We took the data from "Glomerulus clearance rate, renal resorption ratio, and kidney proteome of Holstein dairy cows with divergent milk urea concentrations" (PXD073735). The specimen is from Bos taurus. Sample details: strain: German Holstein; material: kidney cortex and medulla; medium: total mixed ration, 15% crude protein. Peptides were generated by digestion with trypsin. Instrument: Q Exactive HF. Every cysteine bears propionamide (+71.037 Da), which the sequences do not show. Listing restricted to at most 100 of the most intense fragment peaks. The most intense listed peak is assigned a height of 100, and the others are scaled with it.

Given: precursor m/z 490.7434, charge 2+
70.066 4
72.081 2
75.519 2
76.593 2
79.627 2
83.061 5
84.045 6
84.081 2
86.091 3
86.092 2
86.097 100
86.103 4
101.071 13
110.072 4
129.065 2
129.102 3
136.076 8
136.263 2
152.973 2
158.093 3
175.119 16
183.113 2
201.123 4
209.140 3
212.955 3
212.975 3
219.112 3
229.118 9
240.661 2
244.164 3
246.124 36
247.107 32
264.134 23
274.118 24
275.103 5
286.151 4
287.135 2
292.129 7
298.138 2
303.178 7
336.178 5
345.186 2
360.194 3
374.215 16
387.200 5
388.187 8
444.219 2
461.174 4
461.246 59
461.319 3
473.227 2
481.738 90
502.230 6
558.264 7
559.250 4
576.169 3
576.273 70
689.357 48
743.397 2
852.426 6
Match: QYLDSAQR
Est. probability: 99%
Alternative assignments: nothing close
Mods: none
Formula: C41H65N13O15
Calculated monoisotopic mass: 979.4723 Da
Intensity explained: 80%
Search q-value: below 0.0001
Protein: Methyltransferase-like 26 (METTL26, Q32KX8)
Position in protein: 20-27
Stretches of unproven order: none
Peak assignments: y1 (175.12), y2 (303.18), y3 (374.22), y4 (461.25), y5 (576.27), y6 (689.36), y6^2+ (345.19), y7 (852.43), b2 (292.13), y1-NH3 (158.09), y2-NH3 (286.15), y4-NH3 (444.22), y5-H2O (558.26), y5-NH3 (559.25), y6-H2O^2+ (336.18), b2-H2O (274.12), b2-NH3 (275.10), b3-H2O (387.20), b3-NH3 (388.19), b4-H2O (502.23), a1 (101.07), a2 (264.13), p-H2O^2+ (481.74), internal LD-CO (201.12), internal LD (229.12), internal SAQ (287.14), immonium Q-NH3 (84.05), immonium L/I (86.10), immonium Y (136.08)